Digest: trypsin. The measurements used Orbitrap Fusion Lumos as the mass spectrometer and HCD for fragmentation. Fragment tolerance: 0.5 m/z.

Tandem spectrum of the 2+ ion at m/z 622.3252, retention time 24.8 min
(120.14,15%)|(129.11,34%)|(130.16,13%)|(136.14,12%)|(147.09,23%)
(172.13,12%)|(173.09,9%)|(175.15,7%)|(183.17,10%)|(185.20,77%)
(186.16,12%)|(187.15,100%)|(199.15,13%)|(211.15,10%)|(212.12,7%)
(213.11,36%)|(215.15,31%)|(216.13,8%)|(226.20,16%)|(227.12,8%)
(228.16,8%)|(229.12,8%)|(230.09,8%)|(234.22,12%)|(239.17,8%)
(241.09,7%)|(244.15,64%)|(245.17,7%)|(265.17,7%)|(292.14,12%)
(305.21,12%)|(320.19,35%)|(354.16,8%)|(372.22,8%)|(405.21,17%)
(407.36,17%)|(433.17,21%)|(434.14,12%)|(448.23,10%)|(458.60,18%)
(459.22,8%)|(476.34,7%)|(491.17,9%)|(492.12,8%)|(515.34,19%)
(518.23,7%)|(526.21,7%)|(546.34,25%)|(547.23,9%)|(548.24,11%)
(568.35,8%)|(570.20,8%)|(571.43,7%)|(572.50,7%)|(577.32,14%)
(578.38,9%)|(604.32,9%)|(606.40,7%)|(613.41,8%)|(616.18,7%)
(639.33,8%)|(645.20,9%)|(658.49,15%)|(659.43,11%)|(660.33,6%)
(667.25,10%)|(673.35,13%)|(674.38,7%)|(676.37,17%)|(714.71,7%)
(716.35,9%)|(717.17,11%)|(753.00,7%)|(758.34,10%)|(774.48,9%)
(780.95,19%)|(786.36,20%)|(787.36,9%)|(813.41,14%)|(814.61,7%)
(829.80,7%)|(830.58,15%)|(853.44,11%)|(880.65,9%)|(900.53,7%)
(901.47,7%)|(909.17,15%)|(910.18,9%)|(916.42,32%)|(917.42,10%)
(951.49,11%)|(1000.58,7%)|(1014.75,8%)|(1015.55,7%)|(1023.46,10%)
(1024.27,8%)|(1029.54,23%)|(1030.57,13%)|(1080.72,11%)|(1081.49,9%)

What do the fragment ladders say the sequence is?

In neutral form, the 2+ precursor at m/z 622.3252 has a mass of 1242.636 Da.

Starting from water plus a proton (19.018), the y series reads from the C-terminus:
y1 147.09: +128.07 = K/Q
y2 244.15: +97.06 = P
y4 448.23: +204.08 = possibly C + T, or F + G, or G + M(+15.99)
y5 577.32: +129.09 = E
y6 676.37: +99.05 = V
y7 813.41: +137.04 = H
y8 916.42: +103.01 = C
y9 1029.54: +113.12 = L/I
Interval from the last y ion to the full peptide (MH+): 214.10 = possibly D + V, or L/I + T

b ladder, starting at 1.007 for a proton, read from the N-terminus:
b2 215.15: +214.14 = possibly D + V, or L/I + T
b? 568.35: +353.20 = a gap, not read here
b? 853.44: +285.09 = possibly E + R, or V + W
b? 1000.58: +147.14 = F
How far from the last b ion to MH+ minus water? 225.05 = possibly K/Q + P

b 853.44 plus y 448.23 differs from the neutral mass plus two protons by 57.02 = G

Partial sequence: [214.14 Da]LCHVEGFP(K/Q). L = Leu or Ile.

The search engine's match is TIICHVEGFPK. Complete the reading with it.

Gap 214.14 -> TI (214.132)
The whole peptide comes to 1242.643 Da, against 1242.636 measured.

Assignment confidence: 90%
Marked peaks: 120.14 = immonium F, 129.11 = y1-H2O, 147.09 = y1, 187.15 = a2, 215.15 = b2, 226.20 = y2-H2O, 244.15 = y2, 407.36 = y7 2+, 448.23 = y4, 515.34 = y9 2+, 568.35 = b5, 577.32 = y5, 613.41 = p-H2O 2+, 676.37 = y6, 813.41 = y7, 853.44 = b8, 916.42 = y8, 917.42 = y8 13C, 1000.58 = b9, 1029.54 = y9, 1030.57 = y9 13C